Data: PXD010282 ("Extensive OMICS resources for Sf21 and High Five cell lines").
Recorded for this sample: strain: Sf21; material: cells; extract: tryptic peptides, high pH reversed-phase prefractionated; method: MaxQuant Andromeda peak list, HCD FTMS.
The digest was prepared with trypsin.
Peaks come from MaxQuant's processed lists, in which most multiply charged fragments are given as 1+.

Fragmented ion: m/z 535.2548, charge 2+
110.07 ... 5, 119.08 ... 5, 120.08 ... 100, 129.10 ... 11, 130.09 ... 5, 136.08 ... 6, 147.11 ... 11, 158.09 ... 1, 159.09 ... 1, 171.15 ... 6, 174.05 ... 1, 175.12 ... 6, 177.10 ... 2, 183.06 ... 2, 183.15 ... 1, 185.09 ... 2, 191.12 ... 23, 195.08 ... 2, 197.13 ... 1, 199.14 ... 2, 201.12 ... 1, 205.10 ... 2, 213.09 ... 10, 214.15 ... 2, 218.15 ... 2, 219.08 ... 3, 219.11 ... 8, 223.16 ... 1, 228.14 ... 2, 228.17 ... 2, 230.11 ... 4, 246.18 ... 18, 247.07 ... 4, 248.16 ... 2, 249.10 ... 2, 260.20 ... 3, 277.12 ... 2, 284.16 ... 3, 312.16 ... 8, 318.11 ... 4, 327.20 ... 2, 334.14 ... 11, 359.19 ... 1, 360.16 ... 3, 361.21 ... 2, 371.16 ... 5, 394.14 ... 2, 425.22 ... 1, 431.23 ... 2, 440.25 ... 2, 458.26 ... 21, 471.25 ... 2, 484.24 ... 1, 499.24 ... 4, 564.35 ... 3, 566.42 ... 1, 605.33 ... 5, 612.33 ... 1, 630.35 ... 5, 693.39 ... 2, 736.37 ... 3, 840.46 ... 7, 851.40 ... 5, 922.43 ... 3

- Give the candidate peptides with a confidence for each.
  FADMFPDVK
Probability correct: 0.99

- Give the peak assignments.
  147.11 = y1 | 246.18 = y2 | 361.21 = y3 | 458.26 = y4 | 605.33 = y5 | 736.37 = y6 | 851.40 = y7 | 922.43 = y8 | 219.11 = b2 | 334.14 = b3 | 129.10 = y1-H2O | 130.09 = y1-NH3 | 228.17 = y2-H2O | 440.25 = y4-H2O | 191.12 = a2 | 185.09 = int(PD-CO) | 213.09 = int(PD) | 219.08 = int(DM-CO) | 247.07 = int(DM) | 312.16 = int(PDV) | 318.11 = int(ADM) | 360.16 = int(FPD) | 394.14 = int(DMF) | 120.08 = Imm-F